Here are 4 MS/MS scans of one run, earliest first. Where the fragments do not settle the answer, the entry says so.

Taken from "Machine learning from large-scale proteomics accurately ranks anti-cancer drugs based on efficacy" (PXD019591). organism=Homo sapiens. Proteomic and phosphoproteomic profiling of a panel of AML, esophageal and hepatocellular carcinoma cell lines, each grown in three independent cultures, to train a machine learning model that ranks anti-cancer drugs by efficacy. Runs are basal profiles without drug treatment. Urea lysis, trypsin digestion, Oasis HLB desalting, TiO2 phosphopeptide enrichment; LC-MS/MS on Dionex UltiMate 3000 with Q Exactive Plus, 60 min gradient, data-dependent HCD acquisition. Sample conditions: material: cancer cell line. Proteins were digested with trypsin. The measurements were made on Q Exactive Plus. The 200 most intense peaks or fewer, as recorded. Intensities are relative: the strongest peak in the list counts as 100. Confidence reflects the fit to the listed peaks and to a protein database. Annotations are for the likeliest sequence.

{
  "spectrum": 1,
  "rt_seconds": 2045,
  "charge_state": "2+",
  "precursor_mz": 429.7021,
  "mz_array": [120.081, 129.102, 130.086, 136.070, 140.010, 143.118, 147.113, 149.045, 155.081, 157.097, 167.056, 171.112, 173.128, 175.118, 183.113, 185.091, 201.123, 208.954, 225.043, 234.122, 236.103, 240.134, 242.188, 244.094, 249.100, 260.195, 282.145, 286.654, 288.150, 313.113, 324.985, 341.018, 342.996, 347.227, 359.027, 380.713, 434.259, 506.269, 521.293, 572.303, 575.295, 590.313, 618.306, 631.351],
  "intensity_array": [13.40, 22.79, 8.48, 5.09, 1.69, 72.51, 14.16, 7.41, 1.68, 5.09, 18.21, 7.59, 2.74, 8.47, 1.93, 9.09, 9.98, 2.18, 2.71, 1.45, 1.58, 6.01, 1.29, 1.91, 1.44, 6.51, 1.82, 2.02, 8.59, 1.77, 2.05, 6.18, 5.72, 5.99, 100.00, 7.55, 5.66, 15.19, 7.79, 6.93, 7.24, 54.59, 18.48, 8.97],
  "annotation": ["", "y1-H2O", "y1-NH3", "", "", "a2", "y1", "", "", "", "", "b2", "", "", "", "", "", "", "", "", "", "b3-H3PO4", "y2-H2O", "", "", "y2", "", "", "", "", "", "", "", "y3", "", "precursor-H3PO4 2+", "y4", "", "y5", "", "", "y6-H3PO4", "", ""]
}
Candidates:
1) GIS[+79.9663]SSSLK	confident, 98%
PTMs: phosphorylation on S3 | Explained intensity: 44% | From protein: Transcription factor HIVEP2 (HIVEP2, P31629)

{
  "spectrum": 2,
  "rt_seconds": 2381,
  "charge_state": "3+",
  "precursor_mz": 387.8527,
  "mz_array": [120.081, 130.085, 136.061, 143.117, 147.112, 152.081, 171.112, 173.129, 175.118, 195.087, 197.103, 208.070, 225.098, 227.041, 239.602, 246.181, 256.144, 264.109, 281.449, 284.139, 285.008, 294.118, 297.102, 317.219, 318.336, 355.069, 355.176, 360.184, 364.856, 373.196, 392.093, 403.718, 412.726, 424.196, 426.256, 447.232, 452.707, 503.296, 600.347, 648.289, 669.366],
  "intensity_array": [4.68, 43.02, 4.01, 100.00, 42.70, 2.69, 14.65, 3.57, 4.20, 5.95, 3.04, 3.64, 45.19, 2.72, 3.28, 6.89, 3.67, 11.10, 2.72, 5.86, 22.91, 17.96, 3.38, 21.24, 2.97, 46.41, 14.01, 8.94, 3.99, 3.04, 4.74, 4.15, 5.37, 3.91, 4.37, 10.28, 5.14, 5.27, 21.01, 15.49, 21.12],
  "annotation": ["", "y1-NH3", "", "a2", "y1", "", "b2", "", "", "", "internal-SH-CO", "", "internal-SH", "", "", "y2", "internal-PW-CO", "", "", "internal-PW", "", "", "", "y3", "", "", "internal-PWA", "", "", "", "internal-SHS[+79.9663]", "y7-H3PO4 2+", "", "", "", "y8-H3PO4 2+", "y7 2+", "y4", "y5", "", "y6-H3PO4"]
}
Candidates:
1) GLSHS[+79.9663]PWAVK	confident, 99%
PTMs: phosphorylation on S5 | Explained intensity: 67% | From protein: Lymphokine-activated killer T-cell-originated protein kinase (PBK, Q96KB5)

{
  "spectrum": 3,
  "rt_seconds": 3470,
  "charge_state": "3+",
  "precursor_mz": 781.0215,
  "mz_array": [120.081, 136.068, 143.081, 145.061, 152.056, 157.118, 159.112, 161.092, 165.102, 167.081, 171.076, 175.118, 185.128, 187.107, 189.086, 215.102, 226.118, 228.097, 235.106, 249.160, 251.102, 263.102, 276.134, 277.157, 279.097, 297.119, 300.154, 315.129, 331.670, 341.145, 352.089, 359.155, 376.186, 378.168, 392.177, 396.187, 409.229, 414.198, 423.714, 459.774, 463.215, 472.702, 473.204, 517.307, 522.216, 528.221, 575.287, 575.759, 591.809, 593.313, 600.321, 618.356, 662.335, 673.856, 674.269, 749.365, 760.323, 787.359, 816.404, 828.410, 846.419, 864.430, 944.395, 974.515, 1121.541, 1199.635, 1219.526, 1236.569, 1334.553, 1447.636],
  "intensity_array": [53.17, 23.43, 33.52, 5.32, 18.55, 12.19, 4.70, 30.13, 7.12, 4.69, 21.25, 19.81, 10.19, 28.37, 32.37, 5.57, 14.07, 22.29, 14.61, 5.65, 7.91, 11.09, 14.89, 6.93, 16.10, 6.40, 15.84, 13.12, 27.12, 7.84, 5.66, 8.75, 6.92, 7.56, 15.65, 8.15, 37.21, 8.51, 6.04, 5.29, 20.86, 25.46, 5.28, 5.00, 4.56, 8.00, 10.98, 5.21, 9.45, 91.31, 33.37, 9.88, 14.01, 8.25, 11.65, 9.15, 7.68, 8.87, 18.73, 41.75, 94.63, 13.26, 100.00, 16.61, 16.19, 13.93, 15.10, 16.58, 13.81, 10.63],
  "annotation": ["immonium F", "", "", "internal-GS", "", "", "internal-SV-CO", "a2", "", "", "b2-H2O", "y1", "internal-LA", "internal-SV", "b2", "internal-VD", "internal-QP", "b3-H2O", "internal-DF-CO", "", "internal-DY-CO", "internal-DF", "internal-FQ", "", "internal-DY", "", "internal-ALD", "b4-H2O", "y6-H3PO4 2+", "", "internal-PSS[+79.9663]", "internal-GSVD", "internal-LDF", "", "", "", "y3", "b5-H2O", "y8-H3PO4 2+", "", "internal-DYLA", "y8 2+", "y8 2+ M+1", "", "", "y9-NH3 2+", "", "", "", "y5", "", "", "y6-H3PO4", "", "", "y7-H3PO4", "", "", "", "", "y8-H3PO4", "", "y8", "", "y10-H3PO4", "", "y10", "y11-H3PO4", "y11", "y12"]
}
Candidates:
1) STGSVDYLALDFQPSS[+79.9663]PSPHR	confident, 98%
PTMs: phosphorylation on S16 | Explained intensity: 70% | From protein: GRB2-associated-binding protein 2 (GAB2, Q9UQC2)

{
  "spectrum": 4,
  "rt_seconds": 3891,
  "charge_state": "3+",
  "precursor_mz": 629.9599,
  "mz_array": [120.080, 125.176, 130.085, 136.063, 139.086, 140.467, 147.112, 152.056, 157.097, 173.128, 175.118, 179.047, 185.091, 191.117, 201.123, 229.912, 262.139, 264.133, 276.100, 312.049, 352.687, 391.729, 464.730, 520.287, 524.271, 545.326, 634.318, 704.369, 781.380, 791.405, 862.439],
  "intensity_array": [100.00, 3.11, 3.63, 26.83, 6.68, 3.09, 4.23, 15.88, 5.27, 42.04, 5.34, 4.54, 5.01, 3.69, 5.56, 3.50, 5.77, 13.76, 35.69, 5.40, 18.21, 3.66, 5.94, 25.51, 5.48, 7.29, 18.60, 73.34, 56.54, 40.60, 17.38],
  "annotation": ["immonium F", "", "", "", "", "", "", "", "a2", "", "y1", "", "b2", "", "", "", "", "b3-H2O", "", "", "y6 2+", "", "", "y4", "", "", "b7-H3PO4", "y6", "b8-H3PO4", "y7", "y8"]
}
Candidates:
1) SPPSS[+79.9663]PVFFASPSPTFR	possible, 50%
2) S[+79.9663]PPSSPVFFASPSPTFR	unlikely, 25%
3) SPPS[+79.9663]SPVFFASPSPTFR	unlikely, 20%
From protein: Isoform 2 of 3',5'-cyclic-AMP phosphodiesterase 4A (PDE4A, P27815-2)